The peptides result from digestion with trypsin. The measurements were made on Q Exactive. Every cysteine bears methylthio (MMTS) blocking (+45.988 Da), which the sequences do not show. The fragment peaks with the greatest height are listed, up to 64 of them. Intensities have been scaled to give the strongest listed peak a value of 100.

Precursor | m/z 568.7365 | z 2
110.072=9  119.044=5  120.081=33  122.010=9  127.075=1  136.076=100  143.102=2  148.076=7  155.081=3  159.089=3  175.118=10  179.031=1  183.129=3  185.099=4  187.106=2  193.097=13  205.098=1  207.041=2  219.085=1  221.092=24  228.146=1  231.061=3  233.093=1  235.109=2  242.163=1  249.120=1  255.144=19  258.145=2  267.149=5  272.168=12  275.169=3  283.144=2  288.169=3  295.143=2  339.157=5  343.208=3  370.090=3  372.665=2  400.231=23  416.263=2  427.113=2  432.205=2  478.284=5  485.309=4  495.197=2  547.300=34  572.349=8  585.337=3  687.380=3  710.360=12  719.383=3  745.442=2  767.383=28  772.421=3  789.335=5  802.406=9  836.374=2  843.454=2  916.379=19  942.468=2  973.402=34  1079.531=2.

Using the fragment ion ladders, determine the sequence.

For the precursor at m/z 568.7365 in charge state 2+, the neutral mass is 1135.458 Da.

y series, read from the C-terminus, starting from water plus a proton (19.018):
y1 175.118: +156.100 = R
y2 272.168: +97.050 = P
y3 343.208: +71.040 = A
y4 400.231: +57.023 = G
y5 547.300: +147.069 = F
y6 710.360: +163.060 = Y
y7 767.383: +57.023 = G
y8 916.379: +148.996 = C(+45.99)
y9 973.402: +57.023 = G
Mass difference, last y ion to MH+: 163.06 = Y

b ions: N-terminus first, starting mass one proton (1.007):
b2 221.092: +220.085 = a gap, perhaps G + Y
b3 370.090: +148.998 = C(+45.99)
b4 427.113: +57.023 = G

Peptide: YGCGYFGAPR | calculated mass: 1135.458 Da.

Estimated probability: 99%
Annotation: 120.081: immonium F | 136.076: immonium Y | 175.118: y1 | 193.097: a2 | 205.098: int FG | 221.092: b2 | 255.144: y2-NH3 | 272.168: y2 | 343.208: y3 | 370.090: b3 | 400.231: y4 | 427.113: b4 | 547.300: y5 | 710.360: y6 | 767.383: y7 | 916.379: y8 | 973.402: y9